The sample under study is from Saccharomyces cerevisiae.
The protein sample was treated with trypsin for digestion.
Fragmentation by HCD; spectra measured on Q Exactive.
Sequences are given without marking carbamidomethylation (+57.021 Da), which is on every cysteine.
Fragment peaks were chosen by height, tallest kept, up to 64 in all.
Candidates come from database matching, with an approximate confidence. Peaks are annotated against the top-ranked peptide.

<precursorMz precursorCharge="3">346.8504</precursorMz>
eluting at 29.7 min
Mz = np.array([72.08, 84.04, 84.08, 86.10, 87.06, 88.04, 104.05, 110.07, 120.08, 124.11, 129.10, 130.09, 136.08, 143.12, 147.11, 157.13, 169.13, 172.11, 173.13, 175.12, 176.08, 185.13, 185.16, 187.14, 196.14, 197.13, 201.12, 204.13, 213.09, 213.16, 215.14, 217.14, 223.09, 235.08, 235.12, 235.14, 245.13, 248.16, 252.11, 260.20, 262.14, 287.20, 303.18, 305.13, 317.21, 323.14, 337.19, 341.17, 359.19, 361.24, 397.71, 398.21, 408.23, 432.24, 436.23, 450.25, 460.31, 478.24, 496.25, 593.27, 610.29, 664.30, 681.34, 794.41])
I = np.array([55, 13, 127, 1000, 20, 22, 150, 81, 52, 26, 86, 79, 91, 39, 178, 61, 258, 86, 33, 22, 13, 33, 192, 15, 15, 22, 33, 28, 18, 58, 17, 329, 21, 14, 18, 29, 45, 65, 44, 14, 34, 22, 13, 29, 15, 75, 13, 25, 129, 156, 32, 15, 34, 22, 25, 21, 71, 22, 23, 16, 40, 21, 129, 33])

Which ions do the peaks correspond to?
- 147.11: y1
- 262.14: y2
- 359.19: y3
- 496.25: y4
- 610.29: y5
- 681.34: y6
- 341.17: y6 2+
- 794.41: y7
- 397.71: y7 2+
- 245.13: b2
- 129.10: y1-H2O
- 130.09: y1-NH3
- 478.24: y4-H2O
- 593.27: y5-NH3
- 664.30: y6-NH3
- 217.14: a2
- 157.13: int LA-CO
- 185.13: int LA
- 213.09: int PD
- 235.12: int HP
- 252.11: int NH
- 323.14: int ANH
- 436.23: int LANH
- 84.08: immonium K-NH3
- 86.10: immonium L/I
- 87.06: immonium N
- 88.04: immonium D
- 104.05: immonium M
- 110.07: immonium H

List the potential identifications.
{"IMLANHPDK": "secure"}

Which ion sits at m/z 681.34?
The ion y6 gives the peak at m/z 681.34; it corresponds to the last 6 residues (ANHPDK), charge 1+.

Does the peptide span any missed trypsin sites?
There are none.